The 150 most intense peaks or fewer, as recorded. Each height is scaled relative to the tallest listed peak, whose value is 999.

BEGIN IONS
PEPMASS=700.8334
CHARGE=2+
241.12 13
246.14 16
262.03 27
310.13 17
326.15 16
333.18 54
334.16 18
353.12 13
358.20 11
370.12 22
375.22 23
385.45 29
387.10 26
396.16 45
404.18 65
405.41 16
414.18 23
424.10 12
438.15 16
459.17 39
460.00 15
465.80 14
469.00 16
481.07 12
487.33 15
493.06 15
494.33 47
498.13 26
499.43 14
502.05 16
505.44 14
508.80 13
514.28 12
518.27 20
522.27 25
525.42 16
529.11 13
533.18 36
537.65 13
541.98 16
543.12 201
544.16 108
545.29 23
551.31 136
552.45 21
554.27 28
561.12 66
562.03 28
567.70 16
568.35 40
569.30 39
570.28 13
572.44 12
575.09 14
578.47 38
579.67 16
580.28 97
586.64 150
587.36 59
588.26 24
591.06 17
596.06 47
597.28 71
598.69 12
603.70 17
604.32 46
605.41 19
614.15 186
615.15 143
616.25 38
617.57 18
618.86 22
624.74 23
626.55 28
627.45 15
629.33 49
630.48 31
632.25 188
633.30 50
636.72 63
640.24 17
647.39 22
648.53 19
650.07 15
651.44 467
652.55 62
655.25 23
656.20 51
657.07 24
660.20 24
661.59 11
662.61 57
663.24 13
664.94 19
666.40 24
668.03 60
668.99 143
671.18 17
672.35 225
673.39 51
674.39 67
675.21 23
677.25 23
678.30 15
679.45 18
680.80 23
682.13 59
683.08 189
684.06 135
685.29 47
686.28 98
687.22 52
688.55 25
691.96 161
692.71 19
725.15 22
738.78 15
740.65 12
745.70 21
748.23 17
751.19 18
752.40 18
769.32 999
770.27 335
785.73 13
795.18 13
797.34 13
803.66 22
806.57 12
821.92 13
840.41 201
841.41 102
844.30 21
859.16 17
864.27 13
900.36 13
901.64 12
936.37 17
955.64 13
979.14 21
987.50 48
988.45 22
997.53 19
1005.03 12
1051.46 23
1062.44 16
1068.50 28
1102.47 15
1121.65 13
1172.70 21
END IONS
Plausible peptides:
#1 EVANM[Oxidation]APPGNAASR | 0.99
PTMs: oxidation on M5
Elemental formula: C56H93N19O21S
Calculated mass: 1399.6514 Da
Matched intensity: 47%
Bond coverage: 10 of 13
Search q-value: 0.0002
Protein: Non-specific serine/threonine protein kinase (CHLRE_02g088750v5, A0A2K3E138)
Location: 3026-3039
Species: Chlamydomonas reinhardtii
Neutral mass: 1399.652 Da
Order not shown by the fragments: E1-V2, P8-G9, S13-R14
Peak labels:
m/z 262.03: y2
m/z 333.18: y3
m/z 404.18: y4
m/z 518.27: y5
m/z 672.35: y7
m/z 769.32: y8
m/z 840.41: y9
m/z 987.50: y10
m/z 551.31: y11(2+)
m/z 586.64: y12(2+)
m/z 414.18: b4
m/z 561.12: b5
m/z 632.25: b6
m/z 1068.50: b11
m/z 655.25: y7-NH3
m/z 396.16: b4-H2O
m/z 543.12: b5-H2O
m/z 614.15: b6-H2O
m/z 1051.46: b11-NH3
m/z 533.18: a5
m/z 604.32: a6
m/z 691.96: parent-H2O(2+)
m/z 562.03: b5+i
m/z 633.30: b6+i
m/z 673.39: y7+i
m/z 770.27: y8+i
m/z 841.41: y9+i
m/z 988.45: y10+i

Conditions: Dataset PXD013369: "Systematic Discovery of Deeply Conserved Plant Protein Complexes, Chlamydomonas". The sample was taken from Chlamydomonas reinhardtii. The sample was digested using trypsin. Fragment m/z values are accurate only to about 0.5.